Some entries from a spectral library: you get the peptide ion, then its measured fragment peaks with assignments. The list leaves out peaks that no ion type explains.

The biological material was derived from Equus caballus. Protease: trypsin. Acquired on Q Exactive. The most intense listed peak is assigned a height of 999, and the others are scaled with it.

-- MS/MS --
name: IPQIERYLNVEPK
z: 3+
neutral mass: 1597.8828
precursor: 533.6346
|| m/z || I(rel) || ion ||
|| 101.071 || 42 || Imm-Q ||
|| 101.107 || 55 || Imm-K ||
|| 102.055 || 137 || Imm-E ||
|| 129.102 || 608 || y1-H2O ||
|| 130.086 || 131 || y1-NH3 ||
|| 136.075 || 138 || Imm-Y ||
|| 147.112 || 342 || y1 ||
|| 183.149 || 56 || a2 ||
|| 211.143 || 34 || b2 ||
|| 226.154 || 209 || y2-H2O ||
|| 227.138 || 35 || y2-NH3 ||
|| 244.165 || 999 || y2 ||
|| 339.202 || 38 || b3 ||
|| 355.196 || 145 || y3-H2O ||
|| 450.746 || 39 || b7++ ||
|| 495.939 || 45 || y12+++ ||
|| 630.849 || 71 || y10++ ||
|| 694.878 || 83 || y11++ ||
|| 743.403 || 61 || y12++ ||
Assignment confidence: 0.98